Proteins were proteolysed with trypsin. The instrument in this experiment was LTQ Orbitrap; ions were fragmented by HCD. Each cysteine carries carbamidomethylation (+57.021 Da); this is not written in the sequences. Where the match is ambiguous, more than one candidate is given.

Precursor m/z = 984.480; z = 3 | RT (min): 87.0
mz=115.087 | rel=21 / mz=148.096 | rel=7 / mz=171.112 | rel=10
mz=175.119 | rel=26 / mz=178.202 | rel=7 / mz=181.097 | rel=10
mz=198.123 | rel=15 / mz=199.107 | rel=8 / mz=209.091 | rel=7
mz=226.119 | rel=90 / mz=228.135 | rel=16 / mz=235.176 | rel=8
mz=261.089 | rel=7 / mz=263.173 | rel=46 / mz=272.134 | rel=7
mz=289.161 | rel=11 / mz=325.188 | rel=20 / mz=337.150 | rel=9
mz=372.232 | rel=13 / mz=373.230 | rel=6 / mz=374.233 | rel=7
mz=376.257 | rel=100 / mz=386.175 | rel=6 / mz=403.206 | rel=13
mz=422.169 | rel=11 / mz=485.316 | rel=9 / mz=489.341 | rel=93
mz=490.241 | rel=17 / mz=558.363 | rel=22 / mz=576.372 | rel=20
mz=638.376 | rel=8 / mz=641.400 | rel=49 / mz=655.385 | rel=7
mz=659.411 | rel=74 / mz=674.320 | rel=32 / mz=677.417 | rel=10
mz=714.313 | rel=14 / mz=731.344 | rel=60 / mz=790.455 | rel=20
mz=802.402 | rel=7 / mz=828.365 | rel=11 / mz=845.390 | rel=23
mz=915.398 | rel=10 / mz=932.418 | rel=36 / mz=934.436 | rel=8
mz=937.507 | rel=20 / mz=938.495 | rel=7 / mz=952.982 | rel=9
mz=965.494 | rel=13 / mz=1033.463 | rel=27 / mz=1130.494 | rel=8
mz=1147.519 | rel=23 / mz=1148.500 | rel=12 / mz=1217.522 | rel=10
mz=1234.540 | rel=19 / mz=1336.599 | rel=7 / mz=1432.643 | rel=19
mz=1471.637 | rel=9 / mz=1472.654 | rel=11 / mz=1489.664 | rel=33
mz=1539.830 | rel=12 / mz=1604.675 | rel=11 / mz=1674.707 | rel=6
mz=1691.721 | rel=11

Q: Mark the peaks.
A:
  175.119 y1+ +R
  289.161 y2+ +N
  403.206 y3+ +N
  490.241 y4+ +S
  674.320 y6+ +PS
  731.344 y7+ +G
  845.390 y8+ +N
  932.418 y9+ +S
  1033.463 y10+ +T
  1147.519 y11+ +N
  1234.540 y12+ +S
  1432.643 y14+ +PT
  1489.664 y15+ +G
  263.173 b2+ +(me2+4)-VM
  376.257 b3+ +I
  489.341 b4+ +I
  576.372 b5+ +S
  677.417 b6+ +T
  937.507 b8+ +ME
  272.134 y2-NH3+
  386.175 y3-NH3+
  714.313 y7-NH3+
  828.365 y8-NH3+
  915.398 y9-NH3+
  1130.494 y11-NH3+
  1217.522 y12-NH3+
  1471.637 y15-H2O+
  1472.654 y15-NH3+
  558.363 b5-H2O+
  659.411 b6-H2O+
  790.455 b7-H2O+
  235.176 a2+
  171.112 int PT-CO
  181.097 int PT-H2O
  198.123 int PQ-CO
  199.107 int PT
  226.119 int PQ
  228.135 int QV
  261.089 int ME
  325.188 int PQV

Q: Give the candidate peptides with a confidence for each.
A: (me2+4)-VMIISTMEPQVSNGPTSNTSNGPSSNNR [90%]

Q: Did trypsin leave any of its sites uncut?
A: Zero missed sites.

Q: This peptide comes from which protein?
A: Isoform 3 of ELAV-like protein 4 (Elavl4, Q61701-4), residues 2 to 29.

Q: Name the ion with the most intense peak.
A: The ion observed at m/z 376.257 is b3+. It represents the first 3 residues (VMI), charge 1+.